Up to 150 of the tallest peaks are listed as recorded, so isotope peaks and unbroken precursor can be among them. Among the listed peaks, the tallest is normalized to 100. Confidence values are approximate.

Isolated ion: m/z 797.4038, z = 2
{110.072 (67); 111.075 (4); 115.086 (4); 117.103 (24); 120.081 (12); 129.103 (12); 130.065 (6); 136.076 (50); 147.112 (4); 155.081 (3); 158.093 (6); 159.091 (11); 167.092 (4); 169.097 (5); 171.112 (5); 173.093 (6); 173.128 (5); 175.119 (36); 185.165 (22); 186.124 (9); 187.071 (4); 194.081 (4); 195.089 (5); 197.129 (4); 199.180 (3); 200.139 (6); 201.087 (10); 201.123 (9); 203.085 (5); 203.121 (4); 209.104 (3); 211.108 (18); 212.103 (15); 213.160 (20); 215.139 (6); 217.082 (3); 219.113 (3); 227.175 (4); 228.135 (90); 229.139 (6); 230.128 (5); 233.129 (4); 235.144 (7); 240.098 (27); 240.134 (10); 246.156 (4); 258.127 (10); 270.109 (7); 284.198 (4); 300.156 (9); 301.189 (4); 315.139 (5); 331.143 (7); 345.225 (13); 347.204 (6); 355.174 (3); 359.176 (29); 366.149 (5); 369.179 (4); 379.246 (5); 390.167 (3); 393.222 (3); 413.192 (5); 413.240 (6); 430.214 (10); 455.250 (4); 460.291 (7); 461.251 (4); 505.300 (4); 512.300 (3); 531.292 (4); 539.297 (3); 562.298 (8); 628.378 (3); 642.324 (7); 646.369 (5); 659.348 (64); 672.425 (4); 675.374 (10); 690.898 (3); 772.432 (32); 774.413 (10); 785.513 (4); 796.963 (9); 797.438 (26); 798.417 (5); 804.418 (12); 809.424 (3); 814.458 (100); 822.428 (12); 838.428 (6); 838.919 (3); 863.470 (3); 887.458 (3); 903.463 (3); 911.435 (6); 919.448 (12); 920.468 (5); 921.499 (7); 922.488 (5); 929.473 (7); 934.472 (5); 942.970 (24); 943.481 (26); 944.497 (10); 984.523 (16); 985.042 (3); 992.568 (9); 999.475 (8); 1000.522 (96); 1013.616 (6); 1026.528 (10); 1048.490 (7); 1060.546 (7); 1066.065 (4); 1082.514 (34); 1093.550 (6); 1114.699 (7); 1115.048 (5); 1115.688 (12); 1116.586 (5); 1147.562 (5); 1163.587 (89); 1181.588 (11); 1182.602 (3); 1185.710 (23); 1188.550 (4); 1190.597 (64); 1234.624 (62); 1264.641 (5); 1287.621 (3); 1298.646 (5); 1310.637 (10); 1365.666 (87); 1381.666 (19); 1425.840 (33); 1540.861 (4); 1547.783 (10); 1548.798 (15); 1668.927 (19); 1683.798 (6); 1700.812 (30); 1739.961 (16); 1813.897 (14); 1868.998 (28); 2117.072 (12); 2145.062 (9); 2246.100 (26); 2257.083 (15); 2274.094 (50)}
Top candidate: LVAEVYDEITSQAR, good
Modified residues: none
Molecular formula: C69H112N18O25
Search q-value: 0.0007
Protein's organism: Streptomyces rimosus
Matched peaks: 136.076 is Imm-Y, 158.093 is y1-NH3, 175.119 is y1, 185.165 is a2, 213.160 is b2, 246.156 is y2, 284.198 is b3, 413.240 is b4, 461.251 is y4, 512.300 is b5, 562.298 is y5, 675.374 is b6, 804.418 is y7, 919.448 is b8, 1082.514 is y9, 1163.587 is y10-H2O, 1181.588 is y10, 1310.637 is y11, 1381.666 is y12
Looks chimeric with: VQMAYGEPAWLATR [z=2] - 228.135 is b2, 347.204 is y3, 359.176 is b3, 430.214 is b4, 460.291 is y4, 646.369 is y5, 814.458 is y7, 1000.522 is y9, 1234.624 is y11, 1365.666 is y12

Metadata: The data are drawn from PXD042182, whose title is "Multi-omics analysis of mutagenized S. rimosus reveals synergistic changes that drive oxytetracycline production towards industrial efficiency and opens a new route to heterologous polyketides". organism=Streptomyces rimosus subsp. rimosus. Protein cleavage by trypsin. Run on Q Exactive HF. Note that fragments of known charge are reported as if singly charged.